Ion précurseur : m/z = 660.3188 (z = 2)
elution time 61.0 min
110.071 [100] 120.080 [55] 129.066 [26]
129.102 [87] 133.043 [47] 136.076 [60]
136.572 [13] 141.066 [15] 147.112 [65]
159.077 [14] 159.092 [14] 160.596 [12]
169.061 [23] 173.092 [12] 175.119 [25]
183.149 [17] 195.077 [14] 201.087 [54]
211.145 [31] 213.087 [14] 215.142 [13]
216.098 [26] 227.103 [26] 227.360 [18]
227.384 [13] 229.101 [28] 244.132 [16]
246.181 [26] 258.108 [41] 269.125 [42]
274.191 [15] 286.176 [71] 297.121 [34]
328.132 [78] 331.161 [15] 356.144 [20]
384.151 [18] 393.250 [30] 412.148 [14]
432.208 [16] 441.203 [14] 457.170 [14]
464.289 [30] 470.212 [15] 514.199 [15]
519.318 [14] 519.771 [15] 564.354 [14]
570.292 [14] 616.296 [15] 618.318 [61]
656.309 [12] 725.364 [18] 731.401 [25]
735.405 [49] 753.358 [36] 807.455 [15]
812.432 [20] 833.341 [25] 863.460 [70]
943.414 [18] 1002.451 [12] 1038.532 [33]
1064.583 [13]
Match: C[+39.9949]LAEGAGDVAFVK
Certainty: more likely than not
Also possible: nothing close
Neutral mass: 1318.623 Da
Explained peaks:
y1	147.112
y2	246.181
y3	393.250
y4	464.289
y7	735.405
y9	863.460
b3	328.132
b4	457.170
b5	514.199
y1-H2O	129.102
a2	229.101
internal AEG	258.108
imm F	120.080

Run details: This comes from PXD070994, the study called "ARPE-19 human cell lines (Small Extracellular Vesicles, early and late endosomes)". The sample comes from Homo sapiens. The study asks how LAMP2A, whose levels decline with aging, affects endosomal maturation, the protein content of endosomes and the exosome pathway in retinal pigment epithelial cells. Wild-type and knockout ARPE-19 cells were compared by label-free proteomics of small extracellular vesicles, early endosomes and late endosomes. Experimental condition: strain: ARPE-19; material: small extracellular vesicles. Enzymatic digestion was performed using trypsin. Measured on Q Exactive HF.